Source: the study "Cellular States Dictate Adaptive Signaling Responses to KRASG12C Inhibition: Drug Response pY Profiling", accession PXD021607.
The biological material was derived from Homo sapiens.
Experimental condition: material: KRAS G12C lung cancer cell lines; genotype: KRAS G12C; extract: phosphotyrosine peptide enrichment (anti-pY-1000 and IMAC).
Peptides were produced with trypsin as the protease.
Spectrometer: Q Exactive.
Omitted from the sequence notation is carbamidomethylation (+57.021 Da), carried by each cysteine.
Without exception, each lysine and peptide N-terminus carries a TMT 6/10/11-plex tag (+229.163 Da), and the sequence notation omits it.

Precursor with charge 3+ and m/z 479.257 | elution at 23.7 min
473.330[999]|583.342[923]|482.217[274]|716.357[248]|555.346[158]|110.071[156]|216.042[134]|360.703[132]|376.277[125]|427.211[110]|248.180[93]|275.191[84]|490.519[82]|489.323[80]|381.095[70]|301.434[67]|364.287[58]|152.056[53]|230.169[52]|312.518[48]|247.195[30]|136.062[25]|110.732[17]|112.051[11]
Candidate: GAPQHY(ph)PK
Match probability: 0.95
Modified residues: phosphorylation on Y6
Bond coverage: 4 of 7
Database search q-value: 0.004
Source protein: Eukaryotic translation initiation factor 4 gamma 2 (EIF4G2, P78344)
Protein's organism: Homo sapiens
Observed mass: 1434.749 Da
Explained peaks: 376.277 = y1, 473.330 = y2, 716.357 = y3, 427.211 = y4(2+), 583.342 = b4, 360.703 = b5(2+), 482.217 = b6(2+), 555.346 = a4, 381.095 = int. HY(ph), 110.071 = imm H, 216.042 = imm Y(ph), 230.169 = intact tag